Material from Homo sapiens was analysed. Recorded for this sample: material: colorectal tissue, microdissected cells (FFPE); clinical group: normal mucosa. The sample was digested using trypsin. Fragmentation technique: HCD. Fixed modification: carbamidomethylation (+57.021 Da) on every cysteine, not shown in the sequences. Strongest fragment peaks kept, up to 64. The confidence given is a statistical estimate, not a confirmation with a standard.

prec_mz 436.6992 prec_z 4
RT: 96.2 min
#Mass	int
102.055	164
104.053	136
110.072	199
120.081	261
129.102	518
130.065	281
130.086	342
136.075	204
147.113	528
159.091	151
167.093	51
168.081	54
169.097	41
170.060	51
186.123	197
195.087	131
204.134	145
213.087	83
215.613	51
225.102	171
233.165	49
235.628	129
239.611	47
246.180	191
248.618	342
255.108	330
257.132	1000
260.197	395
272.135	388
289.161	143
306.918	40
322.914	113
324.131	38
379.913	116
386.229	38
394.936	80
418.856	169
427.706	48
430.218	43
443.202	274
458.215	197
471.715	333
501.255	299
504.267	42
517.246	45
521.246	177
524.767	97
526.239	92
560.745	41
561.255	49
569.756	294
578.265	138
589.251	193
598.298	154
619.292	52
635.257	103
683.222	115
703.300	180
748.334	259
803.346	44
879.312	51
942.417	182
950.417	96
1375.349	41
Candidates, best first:
  DRWMNVGHEDDELK | 0.99
Chemical formula: C73H110N22O26S
Monoisotopic mass: 1742.7682 Da
Precursor mass error: -0.3 ppm
Explained intensity: 52%
Marked peaks:
147.11 y1
129.10 y1-H2O
260.20 y2
272.14 b2
130.09 y1-NH3
471.72 y8^2
255.11 b2-NH3
569.76 y10-NH3^2
443.20 y7^2
748.33 y6
110.07 immonium H
458.22 b3
589.25 b4
942.42 y8
703.30 b5
521.25 y9^2
102.06 immonium E
159.09 immonium W
578.27 y10^2
104.05 immonium M
195.09 internal-GH
619.29 y5
167.09 internal-GH-CO
430.22 a3
504.27 y4
324.13 internal-GHE